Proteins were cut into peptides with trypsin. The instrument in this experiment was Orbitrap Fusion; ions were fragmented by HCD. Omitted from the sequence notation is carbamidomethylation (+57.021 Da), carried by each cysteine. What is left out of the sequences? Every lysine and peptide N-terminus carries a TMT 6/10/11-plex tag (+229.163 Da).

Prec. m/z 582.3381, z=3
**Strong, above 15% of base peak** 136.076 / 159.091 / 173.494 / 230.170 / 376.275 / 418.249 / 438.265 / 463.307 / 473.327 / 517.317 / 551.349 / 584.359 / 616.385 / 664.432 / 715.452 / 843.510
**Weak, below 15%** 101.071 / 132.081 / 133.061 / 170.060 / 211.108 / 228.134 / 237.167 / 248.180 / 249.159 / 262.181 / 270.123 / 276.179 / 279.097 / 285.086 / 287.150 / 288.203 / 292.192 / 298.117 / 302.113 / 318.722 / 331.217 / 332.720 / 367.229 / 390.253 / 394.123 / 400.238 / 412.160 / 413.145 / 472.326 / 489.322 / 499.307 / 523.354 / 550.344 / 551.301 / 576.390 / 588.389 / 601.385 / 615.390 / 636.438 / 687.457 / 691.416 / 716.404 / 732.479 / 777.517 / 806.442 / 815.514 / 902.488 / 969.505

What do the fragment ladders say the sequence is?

Precursor record: m/z 582.3381 | charge 3+ | neutral mass 1743.992 Da.

The y series goes from the C-terminus, and its starting value is water plus a proton (19.018):
y1 376.275: +357.257 = K(+229.16)
y2 473.327: +97.052 = P
y3 601.385: +128.058 = Q
y5 902.488: +301.103 = a mass that would fit D + W
How far from the last y ion to MH+? 842.51 = a gap, not read here

From the N-terminus, the b series, with one proton (1.007) as its origin:
b1 331.217: +330.210 = T with the terminal +229.16
b2 418.249: +87.032 = S
b3 517.317: +99.068 = V
b4 616.385: +99.068 = V
b5 715.452: +99.067 = V
b6 843.510: +128.058 = Q

These singly charged ions give only part of the sequence: TSVVVQ{301.103}QPK.

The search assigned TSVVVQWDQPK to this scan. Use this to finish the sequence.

301.103 Da is WD, whose residues add up to 301.106.
The peptide's calculated mass is 1743.993 Da.

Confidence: very high
Fragment matches:
- y2, 473.327
- b4, 616.385
- b3, 517.317
- y1, 376.275
- imm W, 159.091
- b5, 715.452
- cleaved tag, 230.170
- b6, 843.510
- y3-NH3, 584.359
- b2, 418.249
- a3, 489.322
- y2 2+, 237.167
- a4, 588.389
- imm Q, 101.071
- b1, 331.217
- VQ internal, 228.134
- y3, 601.385
- b3-H2O, 499.307
- a6, 815.514
- a5, 687.457
- y5, 902.488
- WD internal, 302.113
- b2-H2O, 400.238
- a2, 390.253
Probable co-eluting peptide: HALIIYDDLSK/3 at m/z 582.68, with b2 438.265, y2 463.307, b3 551.349, y3 576.390, b4 664.432, y4 691.416, b5 777.517, y5 806.442, y6 969.505